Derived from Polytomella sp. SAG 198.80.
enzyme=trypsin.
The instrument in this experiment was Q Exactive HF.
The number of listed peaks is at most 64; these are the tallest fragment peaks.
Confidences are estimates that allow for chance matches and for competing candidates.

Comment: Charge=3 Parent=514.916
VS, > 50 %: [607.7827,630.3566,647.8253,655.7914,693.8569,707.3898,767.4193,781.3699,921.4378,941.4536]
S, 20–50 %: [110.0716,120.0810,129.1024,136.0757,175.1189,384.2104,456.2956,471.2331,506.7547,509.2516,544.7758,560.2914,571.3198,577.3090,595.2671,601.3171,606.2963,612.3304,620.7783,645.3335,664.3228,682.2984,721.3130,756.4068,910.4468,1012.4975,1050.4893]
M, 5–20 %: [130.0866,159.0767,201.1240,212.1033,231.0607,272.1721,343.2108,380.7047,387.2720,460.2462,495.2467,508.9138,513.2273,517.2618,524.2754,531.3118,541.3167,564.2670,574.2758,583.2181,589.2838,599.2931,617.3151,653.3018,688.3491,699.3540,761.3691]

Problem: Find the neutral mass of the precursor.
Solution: M = (m/z − 1.00728) × 3 = 1541.726 Da.

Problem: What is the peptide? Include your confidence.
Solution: QTVSDAC(+71.04)HDQLVR
Conf.: probable, 90%
Lower-ranked matches: -

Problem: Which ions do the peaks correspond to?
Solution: 767.4193: y6; 630.3566: y5; 941.4536: y7; 607.7827: y10 2+; 1012.4975: y8; 175.1189: y1; 384.2104: y6 2+; 506.7547: y8 2+; 110.0716: imm(H); 509.2516: parent-H2O 3+ M+1; 471.2331: y7 2+; 513.2273: b5-H2O; 508.9138: parent-H2O 3+; 564.2670: y9 2+; 212.1033: b2-H2O; 387.2720: y3

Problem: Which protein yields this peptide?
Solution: Golgi apparatus protein 1 (PPAR00522_LOCUS16388, A0A7S0YM23, Polytomella parva), residues 203 to 215.

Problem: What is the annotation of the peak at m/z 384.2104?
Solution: Ion y6 2+ is the peak at m/z 384.2104: the last 6 residues (HDQLVR), charge 2+.

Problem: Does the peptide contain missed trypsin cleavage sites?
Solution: Missed cleavages: none.